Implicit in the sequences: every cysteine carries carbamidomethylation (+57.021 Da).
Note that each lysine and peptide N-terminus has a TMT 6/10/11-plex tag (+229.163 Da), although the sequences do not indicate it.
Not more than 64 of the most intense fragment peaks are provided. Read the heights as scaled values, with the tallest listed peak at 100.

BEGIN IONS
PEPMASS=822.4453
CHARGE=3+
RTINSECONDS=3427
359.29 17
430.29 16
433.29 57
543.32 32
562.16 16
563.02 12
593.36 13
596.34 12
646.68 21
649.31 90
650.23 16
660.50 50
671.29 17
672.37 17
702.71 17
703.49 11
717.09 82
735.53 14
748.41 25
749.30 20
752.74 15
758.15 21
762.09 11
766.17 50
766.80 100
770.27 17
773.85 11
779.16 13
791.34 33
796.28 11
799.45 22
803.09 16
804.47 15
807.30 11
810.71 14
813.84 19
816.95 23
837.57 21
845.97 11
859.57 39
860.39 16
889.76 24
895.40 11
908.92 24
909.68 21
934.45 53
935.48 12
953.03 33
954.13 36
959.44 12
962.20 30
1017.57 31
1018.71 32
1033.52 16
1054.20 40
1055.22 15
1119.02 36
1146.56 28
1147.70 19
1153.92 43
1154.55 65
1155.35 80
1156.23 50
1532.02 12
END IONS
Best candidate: not identified
Observed mass: 2464.314 Da

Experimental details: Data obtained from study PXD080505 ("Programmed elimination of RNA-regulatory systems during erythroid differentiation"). The study's record names Homo sapiens and Mus musculus. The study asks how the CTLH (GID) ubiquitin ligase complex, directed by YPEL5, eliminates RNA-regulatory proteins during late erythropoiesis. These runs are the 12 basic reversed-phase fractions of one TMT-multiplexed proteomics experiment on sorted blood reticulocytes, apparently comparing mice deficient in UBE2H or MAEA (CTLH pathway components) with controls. Digestion of the proteins employed trypsin. Fragmentation by CID. MS2 resolution: low (0.5 m/z tolerance).